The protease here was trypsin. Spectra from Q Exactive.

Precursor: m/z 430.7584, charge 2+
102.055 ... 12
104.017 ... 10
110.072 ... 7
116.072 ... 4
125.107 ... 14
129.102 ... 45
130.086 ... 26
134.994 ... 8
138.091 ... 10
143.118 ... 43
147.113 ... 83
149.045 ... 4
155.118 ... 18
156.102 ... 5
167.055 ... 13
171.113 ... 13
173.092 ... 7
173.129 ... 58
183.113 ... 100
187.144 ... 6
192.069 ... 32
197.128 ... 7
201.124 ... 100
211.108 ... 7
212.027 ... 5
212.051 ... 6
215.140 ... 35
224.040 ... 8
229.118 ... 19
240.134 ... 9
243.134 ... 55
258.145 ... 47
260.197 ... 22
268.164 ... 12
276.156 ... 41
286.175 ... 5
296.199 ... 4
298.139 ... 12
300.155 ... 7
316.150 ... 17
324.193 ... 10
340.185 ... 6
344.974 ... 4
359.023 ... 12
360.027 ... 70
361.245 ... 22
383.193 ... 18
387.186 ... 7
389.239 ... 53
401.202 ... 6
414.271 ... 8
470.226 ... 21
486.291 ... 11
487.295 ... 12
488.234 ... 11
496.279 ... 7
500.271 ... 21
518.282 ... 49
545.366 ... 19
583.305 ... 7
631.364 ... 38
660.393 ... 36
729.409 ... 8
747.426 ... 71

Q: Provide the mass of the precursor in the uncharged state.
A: The expression (m/z − 1.00728) × 2 evaluates to 859.502 Da.

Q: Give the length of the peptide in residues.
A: 8 amino acid residues.

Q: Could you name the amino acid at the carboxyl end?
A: That is lysine (K).

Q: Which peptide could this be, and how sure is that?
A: LSDIATIK (confidence 99%)

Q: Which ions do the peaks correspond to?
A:
- b2-H2O, 183.113
- b2, 201.124
- y1, 147.113
- y7, 747.426
- a2, 173.129
- y1-H2O, 129.102
- y6, 660.393
- int(TI), 215.140
- y1-NH3, 130.086
- y3, 361.245
- y2, 260.197
- b5, 500.271
- y5, 545.366
- int(DI), 229.118
- b3, 316.150
- int(IAT-H2O), 268.164
- b3-H2O, 298.139
- y7-H2O, 729.409
- y4-H2O, 414.271
- int(SDIA), 387.186
- int(DIA), 300.155
- int(TI-H2O), 197.128
- b6-H2O, 583.305
- int(AT), 173.092
- int(TI-CO), 187.144
- int(DIAT), 401.202
- int(IAT), 286.175

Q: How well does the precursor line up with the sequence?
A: Theory gives m/z 430.7580; the error is then +0.9 ppm.

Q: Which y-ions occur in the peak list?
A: y1, y2, y3, y5, y6 and y7.

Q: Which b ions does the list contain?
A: b2, b3 and b5.